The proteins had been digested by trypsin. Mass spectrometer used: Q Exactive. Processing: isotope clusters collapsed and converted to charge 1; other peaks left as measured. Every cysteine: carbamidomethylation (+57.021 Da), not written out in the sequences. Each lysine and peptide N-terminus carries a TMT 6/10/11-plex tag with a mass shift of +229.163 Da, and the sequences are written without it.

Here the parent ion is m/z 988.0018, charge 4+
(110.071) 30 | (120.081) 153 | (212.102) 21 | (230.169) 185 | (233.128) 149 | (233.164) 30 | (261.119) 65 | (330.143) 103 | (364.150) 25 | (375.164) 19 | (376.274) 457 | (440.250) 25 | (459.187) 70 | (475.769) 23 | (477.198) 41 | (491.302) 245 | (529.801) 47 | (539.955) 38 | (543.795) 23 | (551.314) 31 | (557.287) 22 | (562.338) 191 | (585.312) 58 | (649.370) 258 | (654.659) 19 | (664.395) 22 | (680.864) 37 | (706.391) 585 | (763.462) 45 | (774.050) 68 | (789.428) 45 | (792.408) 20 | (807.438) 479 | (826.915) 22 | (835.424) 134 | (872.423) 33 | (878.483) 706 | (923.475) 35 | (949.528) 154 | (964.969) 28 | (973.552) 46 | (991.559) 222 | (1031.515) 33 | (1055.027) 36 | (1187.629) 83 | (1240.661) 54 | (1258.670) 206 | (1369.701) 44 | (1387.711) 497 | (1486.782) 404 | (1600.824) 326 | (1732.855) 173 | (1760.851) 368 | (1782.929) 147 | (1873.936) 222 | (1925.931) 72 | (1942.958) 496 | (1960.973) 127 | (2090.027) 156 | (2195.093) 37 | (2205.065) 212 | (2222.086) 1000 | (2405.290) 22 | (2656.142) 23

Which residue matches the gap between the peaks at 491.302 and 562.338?
The peaks are 71.036 apart, matching alanine (A) with residue mass 71.037.

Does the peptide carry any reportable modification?
No reportable modification.

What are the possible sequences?
1. PSHLVDAHTAEVNCLSFNPYSEFILATGSADK (high)
2. SPHLVDAHTAEVNCLSFNPYSEFILATGSADK (very low)
Two adjacent residues could be the other way round.

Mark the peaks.
110.071 is H immonium | 120.081 is F immonium | 212.102 is internal NP | 230.169 is whole tag | 364.150 is internal SEF | 375.164 is internal NPY | 376.274 is y1 | 477.198 is internal PYSE | 491.302 is y2 | 543.795 is b8++ | 551.314 is b3 | 562.338 is y3 | 585.312 is b9-H2O++ | 649.370 is y4 | 664.395 is b4 | 706.391 is y5 | 763.462 is b5 | 789.428 is y6-H2O | 792.408 is b13-NH3++ | 807.438 is y6 | 872.423 is b14-NH3++ | 878.483 is b6 | 949.528 is b7 | 973.552 is y8-H2O | 991.559 is y8 | 1187.629 is b9 | 1240.661 is b10-H2O | 1258.670 is b10 | 1369.701 is b11-H2O | 1387.711 is b11 | 1486.782 is b12 | 1600.824 is b13 | 1732.855 is a14 | 1760.851 is b14 | 1873.936 is b15 | 1942.958 is b16-H2O | 1960.973 is b16 | 2090.027 is b17-H2O | 2205.065 is b18-NH3 | 2222.086 is b18

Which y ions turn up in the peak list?
y1, y2, y3, y4, y5, y6 and y8.

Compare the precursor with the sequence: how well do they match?
Calculated m/z 988.0015 implies an error of +0.3 ppm.